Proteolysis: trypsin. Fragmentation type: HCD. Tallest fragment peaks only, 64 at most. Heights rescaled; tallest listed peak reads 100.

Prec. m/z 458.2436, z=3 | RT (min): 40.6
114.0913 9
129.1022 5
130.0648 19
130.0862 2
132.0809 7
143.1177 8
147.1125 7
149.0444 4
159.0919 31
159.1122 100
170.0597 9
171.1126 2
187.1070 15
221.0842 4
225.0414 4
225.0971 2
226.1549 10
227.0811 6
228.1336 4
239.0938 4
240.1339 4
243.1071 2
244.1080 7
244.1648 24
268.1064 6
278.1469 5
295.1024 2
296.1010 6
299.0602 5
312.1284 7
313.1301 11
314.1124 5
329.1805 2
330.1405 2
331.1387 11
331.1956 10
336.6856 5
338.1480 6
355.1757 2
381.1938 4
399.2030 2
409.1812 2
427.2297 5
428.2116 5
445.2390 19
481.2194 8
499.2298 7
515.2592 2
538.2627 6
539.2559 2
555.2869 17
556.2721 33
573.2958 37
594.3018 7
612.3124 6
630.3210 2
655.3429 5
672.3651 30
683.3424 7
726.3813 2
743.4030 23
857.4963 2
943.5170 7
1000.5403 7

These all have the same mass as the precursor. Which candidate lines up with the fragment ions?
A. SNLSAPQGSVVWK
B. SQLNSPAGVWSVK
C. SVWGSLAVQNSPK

The answer is C.

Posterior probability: 99%
What each peak is:
ion	m/z
y1-H2O	129.10
y1-NH3	130.09
internal AV-CO	143.12
y1	147.11
W immonium	159.09
a2	159.11
internal AV	171.11
b2	187.11
y2-H2O	226.15
internal VQ	228.13
internal QN	243.11
internal WG	244.11
y2	244.16
y5-H2O(2+)	278.15
internal QNS-H2O	312.13
internal WGS-H2O	313.13
internal GSLA	329.18
internal QNS	330.14
internal WGS	331.14
y3	331.20
y6(2+)	336.69
b3-H2O	355.18
y4-H2O	427.23
y4-NH3	428.21
y4	445.24
b5-H2O	499.23
y5-H2O	555.29
y5-NH3	556.27
y5	573.30
b6-H2O	612.31
b6	630.32
y6-NH3	655.34
y6	672.37
b7-H2O	683.34
y7-NH3	726.38
y7	743.40
y9	943.52
y10	1000.54